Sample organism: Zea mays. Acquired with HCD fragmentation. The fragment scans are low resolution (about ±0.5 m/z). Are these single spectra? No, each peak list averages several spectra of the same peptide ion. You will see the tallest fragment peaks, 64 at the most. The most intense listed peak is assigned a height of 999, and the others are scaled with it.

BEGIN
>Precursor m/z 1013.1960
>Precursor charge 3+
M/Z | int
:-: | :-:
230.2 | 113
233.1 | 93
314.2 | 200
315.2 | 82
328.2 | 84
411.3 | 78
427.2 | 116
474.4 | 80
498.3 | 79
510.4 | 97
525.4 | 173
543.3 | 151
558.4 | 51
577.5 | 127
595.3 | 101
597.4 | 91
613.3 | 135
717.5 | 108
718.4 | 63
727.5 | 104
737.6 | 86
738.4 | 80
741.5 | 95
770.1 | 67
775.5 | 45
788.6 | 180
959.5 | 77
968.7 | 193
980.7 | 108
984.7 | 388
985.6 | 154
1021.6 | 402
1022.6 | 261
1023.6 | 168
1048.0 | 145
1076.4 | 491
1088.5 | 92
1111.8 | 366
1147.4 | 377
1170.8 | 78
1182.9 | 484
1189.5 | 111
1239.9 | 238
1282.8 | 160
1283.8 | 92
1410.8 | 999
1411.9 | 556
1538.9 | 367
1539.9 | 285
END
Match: MTVTQLAAAGSAGGPSVGAPGSGGAPVADVSLRK
Confidence in the match: 90%
Molecular formula: C128H217N39O44S | Bond coverage: 11 of 33 | Order not fixed by the main ion series: M1-T2, V3-L6, A9-G10, S11-A12, G13-V17, G18-A19, P20-A25, P26-V27, D29-K34
Assignments:
m/z 717.5: y6
m/z 788.6: y7 +A
m/z 984.7: y9 +PV
m/z 1410.8: y15
m/z 1538.9: y17 +GA
m/z 968.7: y22²⁺
m/z 1048.0: y24²⁺ +SA
m/z 1111.8: y26²⁺ +AG
m/z 1147.4: y27²⁺ +A
m/z 1182.9: y28²⁺ +A
m/z 233.1: b2 +MT
m/z 959.5: y22-H2O²⁺
m/z 314.2: b3-H2O
m/z 543.3: b5-H2O
m/z 727.5: b7-H2O
m/z 1076.4: y25²⁺ or b26²⁺
m/z 718.4: y6 iso1
m/z 985.6: y9 iso1
m/z 1411.9: y15 iso1
m/z 1539.9: y17 iso1